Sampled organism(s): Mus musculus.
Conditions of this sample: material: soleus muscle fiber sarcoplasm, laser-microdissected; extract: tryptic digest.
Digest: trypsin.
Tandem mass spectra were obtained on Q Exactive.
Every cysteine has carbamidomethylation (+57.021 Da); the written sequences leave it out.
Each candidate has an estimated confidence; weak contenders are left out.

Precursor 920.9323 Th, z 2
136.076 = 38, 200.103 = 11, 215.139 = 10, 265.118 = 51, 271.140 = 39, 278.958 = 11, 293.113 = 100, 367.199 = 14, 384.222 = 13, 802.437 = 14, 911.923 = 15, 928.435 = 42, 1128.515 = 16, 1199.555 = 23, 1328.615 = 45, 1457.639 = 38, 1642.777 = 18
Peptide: QAALEEAEASLEHEEGK
Probability: 90%
Precursor error: +0.8 ppm; Intensity explained: 42%; Bond coverage: 6 of 16; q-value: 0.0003; Specificity: one end was not made by the enzyme
Fragment matches:
136.076 = 38 [unassigned], 200.103 = 11 [b2], 215.139 = 10 [unassigned], 265.118 = 51 [unassigned], 271.140 = 39 [b3], 278.958 = 11 [unassigned], 293.113 = 100 [unassigned], 367.199 = 14 [b4-NH3], 384.222 = 13 [b4], 802.437 = 14 [unassigned], 911.923 = 15 [prec-H2O²⁺], 928.435 = 42 [y8], 1128.515 = 16 [y10], 1199.555 = 23 [y11], 1328.615 = 45 [unassigned], 1457.639 = 38 [y13], 1642.777 = 18 [unassigned]